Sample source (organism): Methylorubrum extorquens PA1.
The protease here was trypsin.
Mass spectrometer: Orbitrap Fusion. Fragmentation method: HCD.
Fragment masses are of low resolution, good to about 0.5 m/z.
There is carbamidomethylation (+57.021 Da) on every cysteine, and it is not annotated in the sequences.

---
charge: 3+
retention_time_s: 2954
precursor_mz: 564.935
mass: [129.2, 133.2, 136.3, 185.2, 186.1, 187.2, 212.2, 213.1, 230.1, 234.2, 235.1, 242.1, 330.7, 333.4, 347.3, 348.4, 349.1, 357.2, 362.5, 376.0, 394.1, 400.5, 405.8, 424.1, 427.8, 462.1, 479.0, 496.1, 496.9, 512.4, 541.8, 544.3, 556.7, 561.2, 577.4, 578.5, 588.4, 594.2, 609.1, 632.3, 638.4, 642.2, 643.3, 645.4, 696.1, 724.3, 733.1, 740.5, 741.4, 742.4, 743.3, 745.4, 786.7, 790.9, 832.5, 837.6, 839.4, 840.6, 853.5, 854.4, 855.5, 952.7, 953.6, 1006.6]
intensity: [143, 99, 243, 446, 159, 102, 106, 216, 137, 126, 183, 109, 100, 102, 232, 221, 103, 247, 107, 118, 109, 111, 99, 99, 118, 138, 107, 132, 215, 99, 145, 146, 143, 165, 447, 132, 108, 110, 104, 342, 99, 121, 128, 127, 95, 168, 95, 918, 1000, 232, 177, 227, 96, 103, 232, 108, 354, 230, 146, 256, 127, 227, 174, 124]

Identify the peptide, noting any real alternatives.
1) DNGM[+15.9949]HAVIVYDDLSK [95%]

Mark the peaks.
129.2: y1-H2O
136.3: Imm-Y
212.2: b2-H2O
230.1: b2
234.2: y2
347.3: y3
427.8: b8^2
577.4: y5
578.5: y5+i
740.5: y6
741.4: b7
742.4: b7+i
839.4: y7
840.6: y7+i
854.4: b8
855.5: b8+i
952.7: y8

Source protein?
ATP synthase subunit alpha (atpA, A9W2R3), residues 259 to 273.

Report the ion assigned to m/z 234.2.
The identity of the m/z 234.2 peak is y2: the last 2 residues (SK), charge 1+.

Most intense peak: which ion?
At m/z 741.4 the ion is b7, which denotes the first 7 residues (DNGMHAV), charge 1+.